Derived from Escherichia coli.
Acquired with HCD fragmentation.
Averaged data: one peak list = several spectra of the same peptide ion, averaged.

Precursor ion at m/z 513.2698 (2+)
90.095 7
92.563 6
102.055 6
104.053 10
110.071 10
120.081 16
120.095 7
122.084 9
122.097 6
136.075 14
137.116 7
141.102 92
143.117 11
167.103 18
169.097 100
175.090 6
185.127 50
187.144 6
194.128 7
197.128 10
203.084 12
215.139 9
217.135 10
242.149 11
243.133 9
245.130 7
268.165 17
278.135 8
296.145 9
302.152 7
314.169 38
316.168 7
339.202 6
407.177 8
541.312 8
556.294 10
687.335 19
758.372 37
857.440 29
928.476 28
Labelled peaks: y1 +R(+10.01) = 185.127, y2 +E = 314.169, y4 +LE = 556.294, y5 +M = 687.335, y6 +A = 758.372, y7 +V = 857.440, y8 +A = 928.476, b2 +PA = 169.097, b3 +V = 268.165, b4 +A = 339.202, a2 = 141.102, int AM-CO = 175.090, int AM = 203.084, int LE-CO = 215.139, int ML-CO = 217.135, int AVA = 242.149, int LE = 243.133, int ML = 245.130, int VAM = 302.152, int AML = 316.168, imm(E) = 102.055, imm(M) = 104.053
Match: PAVAMLEER(+10.01) - 0.99
Mods: a heavy SILAC label on R9
Calculated mass: 1024.5251 Da
Source protein: Phosphoglycerate kinase (pgk, P0A799)
Taxon: Escherichia coli
Order not fixed by the main ion series: L6-E7